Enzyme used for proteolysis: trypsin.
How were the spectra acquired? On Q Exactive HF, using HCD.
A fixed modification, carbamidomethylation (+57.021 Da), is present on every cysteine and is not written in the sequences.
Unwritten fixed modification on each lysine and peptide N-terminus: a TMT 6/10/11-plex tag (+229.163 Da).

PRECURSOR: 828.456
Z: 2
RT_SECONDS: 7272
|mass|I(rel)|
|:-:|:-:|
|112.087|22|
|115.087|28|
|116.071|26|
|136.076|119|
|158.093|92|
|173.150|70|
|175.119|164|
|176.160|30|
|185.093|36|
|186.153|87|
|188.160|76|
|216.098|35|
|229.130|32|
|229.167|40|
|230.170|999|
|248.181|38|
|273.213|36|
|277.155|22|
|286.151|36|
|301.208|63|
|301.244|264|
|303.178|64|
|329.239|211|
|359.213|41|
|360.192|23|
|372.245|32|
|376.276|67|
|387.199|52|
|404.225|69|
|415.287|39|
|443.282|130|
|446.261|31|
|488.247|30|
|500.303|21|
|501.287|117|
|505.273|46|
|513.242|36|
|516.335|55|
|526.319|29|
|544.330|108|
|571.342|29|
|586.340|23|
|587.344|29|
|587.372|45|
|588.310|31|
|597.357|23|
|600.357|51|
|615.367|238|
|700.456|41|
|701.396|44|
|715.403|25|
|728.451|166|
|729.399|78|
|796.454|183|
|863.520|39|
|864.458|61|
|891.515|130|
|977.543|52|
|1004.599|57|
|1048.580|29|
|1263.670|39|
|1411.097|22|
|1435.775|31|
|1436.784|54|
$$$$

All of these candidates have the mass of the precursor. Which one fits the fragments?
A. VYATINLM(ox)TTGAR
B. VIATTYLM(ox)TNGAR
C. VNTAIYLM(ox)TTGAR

VNTAIYLM(ox)TTGAR, choice C. Matches among the b and y ions: 7 for A, 3 for B and 11 for C.

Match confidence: 0.99
Identified fragments:
230.17: intact tag
301.24: a1
615.37: b4
329.24: b1
796.45: precursor-CH4SO(2+)
728.45: b5
175.12: y1
891.52: b6
443.28: b2
136.08: imm Y
544.33: b3
158.09: y1-NH3
404.23: y4
303.18: y3
864.46: y8-CH4SO
1004.60: b7
516.34: a3
387.20: y4-NH3
977.54: y9-CH4SO
505.27: y5
587.37: a4
701.40: y7-CH4SO
700.46: a5
863.52: a6
1263.67: y12-CH4SO
415.29: a2
286.15: y3-NH3
216.10: NT internal
229.13: y2-NH3
588.31: y6-CH4SO
488.25: y5-NH3
1048.58: y10-CH4SO
526.32: b3-H2O
597.36: b4-H2O
277.16: IY internal
112.09: imm R-NH3